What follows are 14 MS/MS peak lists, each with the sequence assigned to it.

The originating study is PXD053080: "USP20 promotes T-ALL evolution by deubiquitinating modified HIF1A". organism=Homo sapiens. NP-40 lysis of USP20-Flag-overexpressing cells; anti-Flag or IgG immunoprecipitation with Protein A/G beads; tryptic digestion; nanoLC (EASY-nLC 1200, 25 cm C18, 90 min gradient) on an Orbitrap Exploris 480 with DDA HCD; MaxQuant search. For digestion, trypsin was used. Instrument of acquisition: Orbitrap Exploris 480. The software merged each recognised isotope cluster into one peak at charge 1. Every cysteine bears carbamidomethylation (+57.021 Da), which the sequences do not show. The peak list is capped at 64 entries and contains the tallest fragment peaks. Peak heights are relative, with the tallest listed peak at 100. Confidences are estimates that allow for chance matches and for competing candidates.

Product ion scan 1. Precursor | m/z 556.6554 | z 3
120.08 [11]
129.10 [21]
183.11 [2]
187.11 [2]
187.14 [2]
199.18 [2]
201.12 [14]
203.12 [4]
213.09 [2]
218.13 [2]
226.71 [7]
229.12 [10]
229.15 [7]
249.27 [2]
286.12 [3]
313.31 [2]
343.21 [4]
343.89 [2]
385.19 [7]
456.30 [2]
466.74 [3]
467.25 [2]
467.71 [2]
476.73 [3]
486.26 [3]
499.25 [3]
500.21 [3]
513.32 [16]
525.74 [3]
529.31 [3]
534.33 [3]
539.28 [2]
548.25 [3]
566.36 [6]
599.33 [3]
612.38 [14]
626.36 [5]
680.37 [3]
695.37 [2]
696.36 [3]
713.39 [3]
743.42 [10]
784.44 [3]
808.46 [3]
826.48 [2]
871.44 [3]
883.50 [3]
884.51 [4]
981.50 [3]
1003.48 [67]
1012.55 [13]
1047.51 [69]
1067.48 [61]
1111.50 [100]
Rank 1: LTNSPTVIVMVGLPAR - 90%
Mods: none
Residues whose order the peaks leave open: L1-V7, P14-R16
Ion assignments: 187.14 [a2]; 343.21 [y3]; 456.30 [y4]; 513.32 [y5]; 612.38 [y6]; 695.37 [b7-H2O]; 696.36 [b7-NH3]; 713.39 [b7]; 743.42 [y7]; 808.46 [b8-H2O]; 826.48 [b8]

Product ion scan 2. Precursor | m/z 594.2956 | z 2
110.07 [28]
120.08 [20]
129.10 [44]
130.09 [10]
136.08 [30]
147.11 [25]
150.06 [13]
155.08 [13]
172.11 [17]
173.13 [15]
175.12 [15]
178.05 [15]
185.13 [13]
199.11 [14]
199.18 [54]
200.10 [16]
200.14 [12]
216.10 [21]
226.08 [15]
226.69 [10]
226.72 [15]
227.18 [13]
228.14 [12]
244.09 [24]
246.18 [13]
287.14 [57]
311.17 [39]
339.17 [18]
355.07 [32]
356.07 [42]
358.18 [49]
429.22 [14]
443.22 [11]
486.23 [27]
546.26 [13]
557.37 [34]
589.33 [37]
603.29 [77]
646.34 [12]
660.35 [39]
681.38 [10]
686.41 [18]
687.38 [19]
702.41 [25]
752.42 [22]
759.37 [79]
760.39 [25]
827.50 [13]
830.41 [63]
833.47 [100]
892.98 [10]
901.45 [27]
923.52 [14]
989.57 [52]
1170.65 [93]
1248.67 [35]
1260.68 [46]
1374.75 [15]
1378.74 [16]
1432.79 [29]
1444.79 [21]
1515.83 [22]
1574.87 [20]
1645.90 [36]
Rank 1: (ac)-MLAAGVGGQGER - 99%
Mods: acetylation on the N-terminus
Residues whose order the peaks leave open: M1-L2, G8-E11
Ion assignments: 175.12 [y1]; 200.10 [int(AAG)]; 228.14 [int(AGV)]; 287.14 [b2]; 358.18 [b3]; 429.22 [b4]; 486.23 [b5]; 546.26 [y5]; 603.29 [y6]; 759.37 [y8]; 830.41 [y9]; 901.45 [y10]

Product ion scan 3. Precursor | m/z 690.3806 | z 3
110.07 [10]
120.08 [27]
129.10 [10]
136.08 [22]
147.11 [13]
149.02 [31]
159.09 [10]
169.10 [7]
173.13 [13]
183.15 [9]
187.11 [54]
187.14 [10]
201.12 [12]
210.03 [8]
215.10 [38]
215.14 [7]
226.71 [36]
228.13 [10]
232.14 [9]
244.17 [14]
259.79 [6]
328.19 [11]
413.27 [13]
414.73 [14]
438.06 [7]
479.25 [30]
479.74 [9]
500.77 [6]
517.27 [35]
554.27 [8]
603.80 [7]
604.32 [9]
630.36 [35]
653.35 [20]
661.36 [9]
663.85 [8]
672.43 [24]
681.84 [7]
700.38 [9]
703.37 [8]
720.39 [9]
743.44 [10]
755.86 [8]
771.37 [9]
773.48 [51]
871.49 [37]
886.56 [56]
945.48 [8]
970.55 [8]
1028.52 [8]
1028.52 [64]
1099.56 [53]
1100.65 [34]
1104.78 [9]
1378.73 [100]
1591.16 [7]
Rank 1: HIHQALQEAAVQLLGVEGR - 99%
Mods: none
Residues whose order the peaks leave open: H1-L6, G15-E17, G18-R19
Ion assignments: 110.07 [immonium H]; 232.14 [y2]; 414.73 [b7^2]; 479.25 [b8^2]; 517.27 [y5]; 630.36 [y6]; 663.85 [b12^2]; 700.38 [b6]; 720.39 [b13^2]; 743.44 [y7]; 871.49 [y8]; 970.55 [y9]; 1028.52 [b9]; 1099.56 [b10]

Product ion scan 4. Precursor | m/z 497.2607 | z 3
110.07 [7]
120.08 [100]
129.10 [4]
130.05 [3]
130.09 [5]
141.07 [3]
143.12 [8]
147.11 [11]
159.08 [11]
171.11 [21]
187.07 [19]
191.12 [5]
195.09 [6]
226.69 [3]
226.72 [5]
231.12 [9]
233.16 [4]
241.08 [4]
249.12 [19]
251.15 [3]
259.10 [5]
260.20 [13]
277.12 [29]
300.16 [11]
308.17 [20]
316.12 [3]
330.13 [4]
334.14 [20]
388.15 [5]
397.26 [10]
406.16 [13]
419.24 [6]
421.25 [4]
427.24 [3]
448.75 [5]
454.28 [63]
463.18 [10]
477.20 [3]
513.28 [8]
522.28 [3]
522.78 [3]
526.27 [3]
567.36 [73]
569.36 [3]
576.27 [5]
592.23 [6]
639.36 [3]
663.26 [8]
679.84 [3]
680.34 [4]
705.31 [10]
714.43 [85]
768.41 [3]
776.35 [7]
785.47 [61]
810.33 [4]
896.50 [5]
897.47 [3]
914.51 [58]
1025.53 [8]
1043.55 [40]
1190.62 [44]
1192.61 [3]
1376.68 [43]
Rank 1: LGQYDQALKYYK - 90%
Mods: none
Residues whose order the peaks leave open: Q3-Q6, L8-Y11
Ion assignments: 129.10 [y1-H2O]; 130.09 [y1-NH3]; 143.12 [a2]; 147.11 [y1]; 171.11 [b2]; 448.75 [y7-NH3^2]; 679.84 [y11-H2O^2]; 680.34 [y11-NH3^2]; 705.31 [b6]; 714.43 [y5]; 776.35 [b7]; 785.47 [y6]; 896.50 [y7-NH3]; 1376.68 [y11]

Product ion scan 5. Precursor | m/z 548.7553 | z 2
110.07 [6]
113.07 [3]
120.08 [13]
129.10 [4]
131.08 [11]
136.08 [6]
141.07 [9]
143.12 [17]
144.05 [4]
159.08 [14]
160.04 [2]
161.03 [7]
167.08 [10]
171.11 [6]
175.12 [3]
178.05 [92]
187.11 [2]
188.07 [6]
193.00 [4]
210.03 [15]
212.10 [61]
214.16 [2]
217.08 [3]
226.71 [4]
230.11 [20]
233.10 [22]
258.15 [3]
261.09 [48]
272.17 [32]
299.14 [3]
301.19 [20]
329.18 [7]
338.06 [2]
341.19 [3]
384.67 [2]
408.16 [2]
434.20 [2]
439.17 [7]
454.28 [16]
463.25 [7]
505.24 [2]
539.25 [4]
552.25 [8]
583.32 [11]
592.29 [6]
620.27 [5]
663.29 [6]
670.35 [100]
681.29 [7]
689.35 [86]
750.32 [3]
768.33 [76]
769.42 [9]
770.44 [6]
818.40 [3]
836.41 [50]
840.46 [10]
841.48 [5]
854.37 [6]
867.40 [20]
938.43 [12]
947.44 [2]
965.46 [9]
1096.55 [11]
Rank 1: MEFPESQTK - 99%
Mods: none
Residues whose order the peaks leave open: S6-K9
Ion assignments: 120.08 [immonium F]; 129.10 [y1-H2O]; 233.10 [a2]; 261.09 [b2]; 408.16 [b3]; 463.25 [y4]; 592.29 [y5]; 689.35 [y6]; 818.40 [y7-H2O]; 836.41 [y7]; 947.44 [y8-H2O]; 965.46 [y8]

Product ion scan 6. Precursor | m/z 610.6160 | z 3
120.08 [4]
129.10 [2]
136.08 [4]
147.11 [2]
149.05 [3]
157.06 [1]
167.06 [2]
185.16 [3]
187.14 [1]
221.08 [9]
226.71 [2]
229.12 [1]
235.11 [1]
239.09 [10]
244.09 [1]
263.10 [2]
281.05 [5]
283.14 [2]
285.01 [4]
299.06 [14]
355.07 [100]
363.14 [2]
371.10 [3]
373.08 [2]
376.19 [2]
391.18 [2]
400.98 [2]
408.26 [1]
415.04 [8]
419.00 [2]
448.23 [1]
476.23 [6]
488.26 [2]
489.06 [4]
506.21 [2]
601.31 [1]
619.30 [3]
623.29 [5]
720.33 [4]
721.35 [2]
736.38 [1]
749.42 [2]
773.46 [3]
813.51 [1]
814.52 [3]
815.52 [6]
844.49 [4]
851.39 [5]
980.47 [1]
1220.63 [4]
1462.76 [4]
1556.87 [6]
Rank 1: (pyro)-QHNIFLDQMTIDEDK - 90%
Mods: cyclisation to pyroglutamate on the N-terminus
Residues whose order the peaks leave open: Q1-N3, D7-M9, E13-D14
Ion assignments: 120.08 [immonium F]; 129.10 [y1-H2O]; 147.11 [y1]; 363.14 [b3]; 391.18 [y3]; 448.23 [a4]; 476.23 [b4]; 506.21 [y4]; 619.30 [y5]; 623.29 [b5]; 720.33 [y6]; 736.38 [b6]

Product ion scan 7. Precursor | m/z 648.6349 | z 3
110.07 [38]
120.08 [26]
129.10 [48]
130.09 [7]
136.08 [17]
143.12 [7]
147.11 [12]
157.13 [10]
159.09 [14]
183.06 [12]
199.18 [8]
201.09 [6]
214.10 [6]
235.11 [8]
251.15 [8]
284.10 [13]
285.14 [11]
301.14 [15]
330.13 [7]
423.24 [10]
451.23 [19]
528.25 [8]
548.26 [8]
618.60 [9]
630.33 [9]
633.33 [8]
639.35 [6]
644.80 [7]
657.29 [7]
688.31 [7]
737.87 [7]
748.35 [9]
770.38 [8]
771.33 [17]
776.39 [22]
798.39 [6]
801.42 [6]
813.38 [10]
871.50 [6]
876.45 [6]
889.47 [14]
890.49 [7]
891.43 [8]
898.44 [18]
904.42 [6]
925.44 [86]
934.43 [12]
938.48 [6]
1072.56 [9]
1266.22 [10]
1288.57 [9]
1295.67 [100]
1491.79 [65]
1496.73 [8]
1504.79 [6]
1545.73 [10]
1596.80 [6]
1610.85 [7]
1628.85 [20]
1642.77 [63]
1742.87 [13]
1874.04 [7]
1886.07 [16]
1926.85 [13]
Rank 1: HFEDLEFQQLEHESR - 90%
Mods: none
Residues whose order the peaks leave open: H1-F2, E3-E6, F7-Q8, H12-R15
Ion assignments: 110.07 [immonium H]; 120.08 [immonium F]; 285.14 [b2]; 528.25 [y4]; 657.29 [y5]; 770.38 [y6]; 771.33 [b6]; 898.44 [y7]

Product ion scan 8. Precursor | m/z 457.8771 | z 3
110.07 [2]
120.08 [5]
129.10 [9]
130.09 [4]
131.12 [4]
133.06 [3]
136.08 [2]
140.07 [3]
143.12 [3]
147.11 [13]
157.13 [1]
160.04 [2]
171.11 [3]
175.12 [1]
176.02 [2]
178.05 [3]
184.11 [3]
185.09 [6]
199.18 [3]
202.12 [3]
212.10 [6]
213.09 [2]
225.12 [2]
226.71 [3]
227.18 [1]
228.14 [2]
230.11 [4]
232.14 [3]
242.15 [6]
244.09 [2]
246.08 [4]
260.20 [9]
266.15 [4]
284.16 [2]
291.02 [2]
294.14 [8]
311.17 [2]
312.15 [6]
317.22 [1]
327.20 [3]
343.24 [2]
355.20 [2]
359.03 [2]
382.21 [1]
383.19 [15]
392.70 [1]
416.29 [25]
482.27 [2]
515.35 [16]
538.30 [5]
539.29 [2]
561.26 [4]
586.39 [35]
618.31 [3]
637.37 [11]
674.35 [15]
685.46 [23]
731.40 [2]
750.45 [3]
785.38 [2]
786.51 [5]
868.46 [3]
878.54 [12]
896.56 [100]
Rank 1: DQEMHIDLENK - 90%
Mods: none
Residues whose order the peaks leave open: D1-Q2, E3-M4, D7-N10
Ion assignments: 110.07 [immonium H]; 129.10 [y1-H2O]; 130.09 [y1-NH3]; 147.11 [y1]; 244.09 [b2]; 618.31 [y5]; 731.40 [y6]; 868.46 [y7]

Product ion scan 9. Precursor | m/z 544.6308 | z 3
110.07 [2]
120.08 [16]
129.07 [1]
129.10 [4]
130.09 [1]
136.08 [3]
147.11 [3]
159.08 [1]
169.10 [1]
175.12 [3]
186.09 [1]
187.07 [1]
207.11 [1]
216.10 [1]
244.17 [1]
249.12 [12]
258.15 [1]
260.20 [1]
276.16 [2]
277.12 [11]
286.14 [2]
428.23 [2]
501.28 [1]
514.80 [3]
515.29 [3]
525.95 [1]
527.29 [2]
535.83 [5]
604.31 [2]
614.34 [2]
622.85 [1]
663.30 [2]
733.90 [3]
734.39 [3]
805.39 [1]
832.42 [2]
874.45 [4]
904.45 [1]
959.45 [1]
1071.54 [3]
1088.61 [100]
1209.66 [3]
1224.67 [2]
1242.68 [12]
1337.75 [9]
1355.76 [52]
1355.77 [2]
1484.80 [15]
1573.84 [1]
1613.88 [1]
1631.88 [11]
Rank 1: FELGDGRKPVKEEK - 90%
Mods: none
Residues whose order the peaks leave open: G4-K11
Ion assignments: 120.08 [immonium F]; 129.10 [y1-H2O]; 130.09 [y1-NH3]; 147.11 [y1]; 249.12 [a2]; 258.15 [y2-H2O]; 276.16 [y2]; 277.12 [b2]; 286.14 [int(LGD)]; 614.34 [b11^2]; 733.90 [y13-H2O^2]; 1209.66 [b11-H2O]; 1224.67 [y11-H2O]; 1242.68 [y11]; 1337.75 [y12-H2O]; 1355.76 [y12]; 1484.80 [y13]; 1631.88 [p]

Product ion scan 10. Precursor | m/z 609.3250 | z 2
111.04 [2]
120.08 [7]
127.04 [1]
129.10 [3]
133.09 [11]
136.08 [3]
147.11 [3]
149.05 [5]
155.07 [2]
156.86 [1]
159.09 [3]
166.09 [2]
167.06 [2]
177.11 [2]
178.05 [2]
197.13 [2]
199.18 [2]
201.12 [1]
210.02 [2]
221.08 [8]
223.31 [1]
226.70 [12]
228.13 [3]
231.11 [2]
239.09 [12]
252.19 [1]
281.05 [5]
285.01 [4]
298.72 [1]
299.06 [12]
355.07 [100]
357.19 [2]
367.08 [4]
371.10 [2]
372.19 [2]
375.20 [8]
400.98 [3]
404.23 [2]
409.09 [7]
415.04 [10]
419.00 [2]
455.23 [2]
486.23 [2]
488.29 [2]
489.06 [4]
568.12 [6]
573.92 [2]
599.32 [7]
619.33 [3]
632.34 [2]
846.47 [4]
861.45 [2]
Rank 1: (pyro)-QFINLMLPMK - 90%
Mods: cyclisation to pyroglutamate on the N-terminus
Residues whose order the peaks leave open: Q1-I3, P8-M9
Ion assignments: 120.08 [immonium F]; 129.10 [y1-H2O]; 147.11 [y1]; 231.11 [a2]; 357.19 [y3-H2O]; 372.19 [b3]; 375.20 [y3]; 486.23 [b4]; 488.29 [y4]; 599.32 [b5]; 619.33 [y5]

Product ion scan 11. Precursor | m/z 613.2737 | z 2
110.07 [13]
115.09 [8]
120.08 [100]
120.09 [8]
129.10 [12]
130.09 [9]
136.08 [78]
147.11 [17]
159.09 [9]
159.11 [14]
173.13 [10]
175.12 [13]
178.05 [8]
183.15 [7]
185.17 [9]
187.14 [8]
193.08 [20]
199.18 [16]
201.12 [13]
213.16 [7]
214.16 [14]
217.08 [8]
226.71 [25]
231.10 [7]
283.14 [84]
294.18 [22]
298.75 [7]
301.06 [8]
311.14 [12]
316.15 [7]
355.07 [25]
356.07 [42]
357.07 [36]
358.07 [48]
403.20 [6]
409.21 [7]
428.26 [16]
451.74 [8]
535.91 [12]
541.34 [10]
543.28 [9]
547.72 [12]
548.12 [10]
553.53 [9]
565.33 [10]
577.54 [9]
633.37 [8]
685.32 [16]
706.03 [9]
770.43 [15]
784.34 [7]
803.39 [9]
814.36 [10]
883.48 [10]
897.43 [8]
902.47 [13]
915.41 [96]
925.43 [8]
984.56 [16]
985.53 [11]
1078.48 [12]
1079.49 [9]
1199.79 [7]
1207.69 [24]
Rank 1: FYTEEFDFK - 99%
Mods: none
Residues whose order the peaks leave open: E5-F6
Ion assignments: 120.08 [immonium F]; 129.10 [y1-H2O]; 130.09 [y1-NH3]; 136.08 [immonium Y]; 147.11 [y1]; 231.10 [int(TE)]; 283.14 [a2]; 294.18 [y2]; 311.14 [b2]; 409.21 [y3]; 685.32 [y5]; 814.36 [y6]; 915.41 [y7]; 1078.48 [y8]

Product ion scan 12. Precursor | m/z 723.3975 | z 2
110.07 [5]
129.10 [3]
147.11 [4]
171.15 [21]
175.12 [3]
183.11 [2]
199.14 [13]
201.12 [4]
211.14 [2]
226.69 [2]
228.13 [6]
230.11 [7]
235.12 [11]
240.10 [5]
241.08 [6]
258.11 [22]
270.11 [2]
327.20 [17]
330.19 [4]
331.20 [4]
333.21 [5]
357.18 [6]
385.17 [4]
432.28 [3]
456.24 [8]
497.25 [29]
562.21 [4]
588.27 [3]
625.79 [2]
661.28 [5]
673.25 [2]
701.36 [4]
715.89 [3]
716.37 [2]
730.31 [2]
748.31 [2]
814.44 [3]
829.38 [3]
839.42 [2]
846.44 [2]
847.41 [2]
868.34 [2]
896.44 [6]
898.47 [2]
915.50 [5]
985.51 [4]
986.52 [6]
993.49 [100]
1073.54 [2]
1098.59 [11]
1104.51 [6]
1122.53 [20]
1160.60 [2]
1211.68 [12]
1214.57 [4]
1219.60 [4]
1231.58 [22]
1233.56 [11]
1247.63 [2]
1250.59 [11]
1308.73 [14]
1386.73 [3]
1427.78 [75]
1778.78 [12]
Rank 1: HPLLSSGGPQSPLR - 90%
Mods: none
Residues whose order the peaks leave open: S6-P9, Q10-L13
Ion assignments: 110.07 [immonium H]; 175.12 [y1]; 235.12 [b2]; 330.19 [b3-H2O]; 846.44 [b9]; 898.47 [y9]; 985.51 [y10]; 1098.59 [y11]; 1211.68 [y12]; 1308.73 [y13]

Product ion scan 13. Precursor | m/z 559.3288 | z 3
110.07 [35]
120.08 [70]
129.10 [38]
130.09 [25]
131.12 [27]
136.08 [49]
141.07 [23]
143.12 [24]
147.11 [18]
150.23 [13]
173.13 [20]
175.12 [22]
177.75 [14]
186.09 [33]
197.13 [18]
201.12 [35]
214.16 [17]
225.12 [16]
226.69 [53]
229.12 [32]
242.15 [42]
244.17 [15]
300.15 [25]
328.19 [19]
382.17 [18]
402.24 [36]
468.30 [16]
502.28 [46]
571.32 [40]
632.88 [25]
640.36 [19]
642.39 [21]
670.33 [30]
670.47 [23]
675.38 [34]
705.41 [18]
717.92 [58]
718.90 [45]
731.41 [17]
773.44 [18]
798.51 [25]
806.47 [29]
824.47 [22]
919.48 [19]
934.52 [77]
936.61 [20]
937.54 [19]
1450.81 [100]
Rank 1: LQAVEVVITHLAPGTK - 90%
Mods: none
Residues whose order the peaks leave open: L1-Q2, A3-V4, E5-V6, T9-A12, P13-T15
Ion assignments: 110.07 [immonium H]; 129.10 [y1-H2O]; 130.09 [y1-NH3]; 147.11 [y1]; 214.16 [a2]; 225.12 [b2-NH3]; 242.15 [b2]; 300.15 [int(AVE)]; 402.24 [y4]; 632.88 [y12^2]; 640.36 [b6]; 705.41 [y7-H2O]; 717.92 [y14^2]; 773.44 [y15-NH3^2]; 824.47 [y8]; 937.54 [y9]

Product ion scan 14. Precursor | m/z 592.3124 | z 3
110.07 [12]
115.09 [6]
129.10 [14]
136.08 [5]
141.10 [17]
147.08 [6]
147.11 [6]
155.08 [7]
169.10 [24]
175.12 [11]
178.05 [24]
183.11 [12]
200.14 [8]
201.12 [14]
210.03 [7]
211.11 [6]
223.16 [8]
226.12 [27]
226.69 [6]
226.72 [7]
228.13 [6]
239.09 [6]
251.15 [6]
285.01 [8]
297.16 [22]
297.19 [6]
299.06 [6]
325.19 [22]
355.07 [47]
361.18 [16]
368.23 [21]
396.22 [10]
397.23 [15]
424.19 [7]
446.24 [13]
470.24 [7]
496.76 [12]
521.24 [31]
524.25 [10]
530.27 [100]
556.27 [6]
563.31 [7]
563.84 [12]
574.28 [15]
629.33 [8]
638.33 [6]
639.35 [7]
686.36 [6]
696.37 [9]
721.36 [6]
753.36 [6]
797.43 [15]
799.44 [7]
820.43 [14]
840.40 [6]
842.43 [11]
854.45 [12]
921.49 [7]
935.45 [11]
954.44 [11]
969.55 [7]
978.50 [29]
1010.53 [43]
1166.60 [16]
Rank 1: KGPQEVGPQGPAVPSGGGR - 90%
Mods: none
Residues whose order the peaks leave open: K1-V6, P8-Q9, P11-A12, P14-G18
Ion assignments: 169.10 [b2-NH3]; 175.12 [y1]; 226.12 [int(GPA)]; 325.19 [int(GPAV)]; 530.27 [y6]; 629.33 [y7]; 639.35 [b6]; 696.37 [b7]; 797.43 [y9]; 854.45 [y10]; 978.50 [b10]